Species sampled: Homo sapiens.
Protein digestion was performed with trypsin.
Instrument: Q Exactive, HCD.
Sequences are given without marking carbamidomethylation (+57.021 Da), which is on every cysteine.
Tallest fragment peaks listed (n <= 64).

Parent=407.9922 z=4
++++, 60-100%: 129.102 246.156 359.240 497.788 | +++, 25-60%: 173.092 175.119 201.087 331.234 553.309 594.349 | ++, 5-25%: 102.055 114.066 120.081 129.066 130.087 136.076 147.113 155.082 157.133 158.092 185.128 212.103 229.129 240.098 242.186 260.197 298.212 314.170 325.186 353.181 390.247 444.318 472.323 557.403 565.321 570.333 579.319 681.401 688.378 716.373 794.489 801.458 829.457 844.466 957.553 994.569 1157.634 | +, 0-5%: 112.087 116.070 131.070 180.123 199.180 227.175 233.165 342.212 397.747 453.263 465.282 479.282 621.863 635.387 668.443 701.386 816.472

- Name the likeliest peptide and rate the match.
  AELKPLRADYLIAR [0.99]

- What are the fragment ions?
  359.240 -> y3, 246.156 -> y2, 497.788 -> b9 2+, 553.309 -> internal PLRAD, 175.119 -> y1, 201.087 -> b2, 594.349 -> y10 2+, 173.092 -> a2, 136.076 -> imm Y, 716.373 -> internal PLRADY, 229.129 -> y2-NH3, 242.186 -> internal LK, 994.569 -> b9, 579.319 -> b10 2+, 102.055 -> imm E, 158.092 -> y1-NH3, 185.128 -> internal IA, 298.212 -> internal LIA, 1157.634 -> b10, 157.133 -> internal IA-CO, 472.323 -> y4, 314.170 -> b3, 635.387 -> y5, 180.123 -> y3 2+, 199.180 -> internal LI-CO, 342.212 -> y3-NH3, 112.087 -> imm R-NH3, 227.175 -> internal LI

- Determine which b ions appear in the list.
  b2, b3, b9 and b10.